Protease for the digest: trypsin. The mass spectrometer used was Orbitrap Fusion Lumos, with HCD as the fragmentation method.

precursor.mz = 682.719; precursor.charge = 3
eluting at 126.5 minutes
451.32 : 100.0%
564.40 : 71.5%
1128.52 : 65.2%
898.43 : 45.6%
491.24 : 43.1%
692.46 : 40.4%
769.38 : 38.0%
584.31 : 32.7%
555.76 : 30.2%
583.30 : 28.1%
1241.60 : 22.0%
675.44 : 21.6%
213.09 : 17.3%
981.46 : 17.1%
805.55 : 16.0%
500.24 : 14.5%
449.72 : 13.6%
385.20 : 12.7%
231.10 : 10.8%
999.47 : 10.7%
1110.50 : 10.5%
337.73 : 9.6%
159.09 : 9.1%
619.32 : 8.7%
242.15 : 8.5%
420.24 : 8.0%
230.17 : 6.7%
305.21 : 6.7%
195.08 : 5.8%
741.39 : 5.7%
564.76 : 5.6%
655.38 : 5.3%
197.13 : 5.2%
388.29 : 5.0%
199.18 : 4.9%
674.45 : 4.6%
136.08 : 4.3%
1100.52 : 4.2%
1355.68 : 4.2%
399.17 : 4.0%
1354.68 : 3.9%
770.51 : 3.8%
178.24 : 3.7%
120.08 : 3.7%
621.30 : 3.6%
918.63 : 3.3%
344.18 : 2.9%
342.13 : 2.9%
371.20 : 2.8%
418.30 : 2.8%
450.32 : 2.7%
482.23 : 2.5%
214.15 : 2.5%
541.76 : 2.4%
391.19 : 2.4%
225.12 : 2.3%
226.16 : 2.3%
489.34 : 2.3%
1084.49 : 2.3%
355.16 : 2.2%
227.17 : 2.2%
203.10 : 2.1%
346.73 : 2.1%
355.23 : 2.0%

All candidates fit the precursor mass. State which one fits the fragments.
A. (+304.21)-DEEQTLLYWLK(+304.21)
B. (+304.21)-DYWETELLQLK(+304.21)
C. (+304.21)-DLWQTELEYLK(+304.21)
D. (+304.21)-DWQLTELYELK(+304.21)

Answer: B ((+304.21)-DYWETELLQLK(+304.21)). Counting the matched b and y ions gives 4 for A, 15 for B, 4 for C and 4 for D.

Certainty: 0.99
Explained peaks: 451.32 -> y1, 564.40 -> y2, 1128.52 -> b6, 898.43 -> b4, 692.46 -> y3, 769.38 -> b3, 583.30 -> b2, 1241.60 -> b7, 675.44 -> y3-NH3, 213.09 -> internal ET-H2O, 981.46 -> b5-H2O, 805.55 -> y4, 231.10 -> internal ET, 999.47 -> b5, 1110.50 -> b6-H2O, 159.09 -> immonium W, 242.15 -> internal LQ, 420.24 -> b1, 305.21 -> intact tag, 741.39 -> a3, 199.18 -> internal LL-CO, 674.45 -> y3-H2O, 136.08 -> immonium Y, 1100.52 -> a6, 1355.68 -> b8 M+1, 1354.68 -> b8, 918.63 -> y5, 344.18 -> internal TEL, 214.15 -> internal LQ-CO, 226.16 -> y1²⁺, 227.17 -> internal LL, 203.10 -> internal ET-CO, 346.73 -> y3²⁺, 355.23 -> internal LLQ